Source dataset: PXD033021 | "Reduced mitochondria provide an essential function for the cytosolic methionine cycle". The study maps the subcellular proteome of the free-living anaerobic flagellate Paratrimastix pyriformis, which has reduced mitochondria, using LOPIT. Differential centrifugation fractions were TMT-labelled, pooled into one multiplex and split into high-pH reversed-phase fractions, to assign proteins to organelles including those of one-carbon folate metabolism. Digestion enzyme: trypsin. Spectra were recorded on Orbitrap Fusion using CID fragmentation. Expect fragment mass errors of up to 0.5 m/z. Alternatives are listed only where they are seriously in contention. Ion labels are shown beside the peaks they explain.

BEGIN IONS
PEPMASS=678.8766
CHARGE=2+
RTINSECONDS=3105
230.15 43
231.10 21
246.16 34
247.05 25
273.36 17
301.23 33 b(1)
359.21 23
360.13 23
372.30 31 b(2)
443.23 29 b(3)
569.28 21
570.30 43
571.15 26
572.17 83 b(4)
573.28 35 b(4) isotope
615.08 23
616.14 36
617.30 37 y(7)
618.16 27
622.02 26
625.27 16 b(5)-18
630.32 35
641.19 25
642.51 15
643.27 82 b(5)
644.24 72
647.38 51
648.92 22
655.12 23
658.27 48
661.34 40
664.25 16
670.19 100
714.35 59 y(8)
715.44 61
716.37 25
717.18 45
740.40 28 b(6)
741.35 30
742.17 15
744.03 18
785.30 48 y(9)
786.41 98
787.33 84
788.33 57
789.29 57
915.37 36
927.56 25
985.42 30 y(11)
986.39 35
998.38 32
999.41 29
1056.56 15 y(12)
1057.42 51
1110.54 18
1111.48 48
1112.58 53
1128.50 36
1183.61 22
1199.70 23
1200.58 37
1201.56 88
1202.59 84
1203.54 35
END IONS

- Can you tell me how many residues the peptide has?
  Residues: 13.

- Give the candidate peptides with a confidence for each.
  {"[TMT6plex]-AAAEAPAGGSLGR": 0.99}